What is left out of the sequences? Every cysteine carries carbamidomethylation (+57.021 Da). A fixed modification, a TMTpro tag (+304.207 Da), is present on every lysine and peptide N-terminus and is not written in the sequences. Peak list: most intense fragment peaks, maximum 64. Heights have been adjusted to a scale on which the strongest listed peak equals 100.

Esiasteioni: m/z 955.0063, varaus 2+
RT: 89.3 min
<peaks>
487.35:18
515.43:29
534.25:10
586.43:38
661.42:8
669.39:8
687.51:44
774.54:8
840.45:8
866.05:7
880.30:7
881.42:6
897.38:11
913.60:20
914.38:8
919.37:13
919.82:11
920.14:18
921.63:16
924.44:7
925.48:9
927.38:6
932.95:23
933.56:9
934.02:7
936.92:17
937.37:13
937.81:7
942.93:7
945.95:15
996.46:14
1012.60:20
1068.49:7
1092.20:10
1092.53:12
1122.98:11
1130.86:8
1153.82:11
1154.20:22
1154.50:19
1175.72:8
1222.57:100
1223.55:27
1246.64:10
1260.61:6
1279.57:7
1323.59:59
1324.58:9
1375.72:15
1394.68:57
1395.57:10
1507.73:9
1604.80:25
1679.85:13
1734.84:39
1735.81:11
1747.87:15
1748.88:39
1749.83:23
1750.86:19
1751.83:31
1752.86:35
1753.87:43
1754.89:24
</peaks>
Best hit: PIATPEVYAEMLDR 99%
PTMs: only the fixed ones | Molecular formula: C79[13C]7H138N18[15N]2O26S | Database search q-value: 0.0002 | Taxon: Streptomyces formicae | Order not shown by the fragments: P5-E6, M11-D13
Explained peaks:
487.35: a2
515.43: b2
534.25: y4
586.43: b3
669.39: b4-H2O
687.51: b4
880.30: y7-NH3
897.38: y7
913.60: b6
945.95: p-H2O++
996.46: y8
1012.60: b7
1175.72: b8
1222.57: y10
1223.55: y10 isotope
1246.64: b9
1323.59: y11
1324.58: y11 isotope
1375.72: b10
1394.68: y12
1395.57: y12 isotope
1507.73: y13
1734.84: b13
1735.81: b13 isotope

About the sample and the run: Organism(s): Streptomyces formicae. Experimental condition: material: whole-cell biomass; medium: SFM agar; time: 5 days growth. Proteolytic enzyme: trypsin. Which instrument and fragmentation? Orbitrap Eclipse and CID. The fragment scans are low resolution (about ±0.5 m/z).